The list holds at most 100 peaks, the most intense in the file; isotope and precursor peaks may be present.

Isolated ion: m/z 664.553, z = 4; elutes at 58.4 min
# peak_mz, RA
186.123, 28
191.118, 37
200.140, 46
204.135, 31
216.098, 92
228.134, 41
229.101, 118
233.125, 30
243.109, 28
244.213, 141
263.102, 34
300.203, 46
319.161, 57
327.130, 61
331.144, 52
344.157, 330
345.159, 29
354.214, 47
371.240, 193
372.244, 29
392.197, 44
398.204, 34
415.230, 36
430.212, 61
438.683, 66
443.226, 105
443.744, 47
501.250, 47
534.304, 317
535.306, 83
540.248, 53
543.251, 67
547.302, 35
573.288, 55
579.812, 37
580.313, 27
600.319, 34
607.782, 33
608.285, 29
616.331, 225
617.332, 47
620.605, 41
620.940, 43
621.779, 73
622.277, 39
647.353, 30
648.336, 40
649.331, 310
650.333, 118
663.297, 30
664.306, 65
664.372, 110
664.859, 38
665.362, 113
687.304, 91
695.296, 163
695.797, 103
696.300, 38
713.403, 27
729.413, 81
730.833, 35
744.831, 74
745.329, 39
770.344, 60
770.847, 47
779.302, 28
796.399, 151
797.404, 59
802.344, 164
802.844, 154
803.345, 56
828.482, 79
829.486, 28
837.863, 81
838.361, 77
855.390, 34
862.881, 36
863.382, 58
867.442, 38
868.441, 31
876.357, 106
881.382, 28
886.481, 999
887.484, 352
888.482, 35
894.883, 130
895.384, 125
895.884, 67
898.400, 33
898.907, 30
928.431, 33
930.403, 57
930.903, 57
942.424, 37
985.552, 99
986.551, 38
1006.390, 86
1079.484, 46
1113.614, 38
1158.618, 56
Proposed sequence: GRVDDSGPASHYM[+15.9949]VDANAFDYPVR
Confidence in the match: firm, 99%
Mods: oxidation on M13; Molecular formula: C114H167N33O39S; Monoisotopic mass: 2654.1820 Da; Intensity explained: 44%; Bonds covered: 15 of 23; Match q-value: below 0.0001; Protein's organism: Entamoeba histolytica; Neutral mass: 2654.183 Da
Peak assignments: 186.123 y3 2+, 344.157 b7 2+, 354.214 y3-NH3, 371.240 y3, 372.244 y3 isotope, 534.304 y4, 535.306 y4 isotope, 540.248 b11 2+, 543.251 b5, 620.605 b18 3+, 620.940 b18 3+ isotope, 621.779 b12 2+, 622.277 b12 2+ isotope, 649.331 y5, 650.333 y5 isotope, 687.304 b7, 695.296 b13 2+, 695.797 b13 2+ isotope, 696.300 b13 2+ 2nd isotope, 744.831 b14 2+, 745.329 b14 2+ isotope, 796.399 y6, 797.404 y6 isotope, 802.344 b15 2+, 802.844 b15 2+ isotope, 803.345 b15 2+ 2nd isotope, 837.863 b16 2+, 838.361 b16 2+ isotope, 855.390 b9, 867.442 y7, 868.441 y7 isotope, 894.883 b17 2+, 895.384 b17 2+ isotope, 895.884 b17 2+ 2nd isotope, 930.403 b18 2+, 930.903 b18 2+ isotope, 942.424 b10, 1079.484 b11

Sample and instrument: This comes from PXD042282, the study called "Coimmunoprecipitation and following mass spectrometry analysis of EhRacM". The sample material stems from Entamoeba histolytica HM-1:IMSS. Sample details: strain: HM-1:IMSS; material: trophozoites; genotype: HA-EhRacM overexpression; treatment: DSP crosslinking; medium: BIS medium; extract: anti-HA co-immunoprecipitation eluate. Digest: trypsin. Instrument: Orbitrap Fusion Lumos.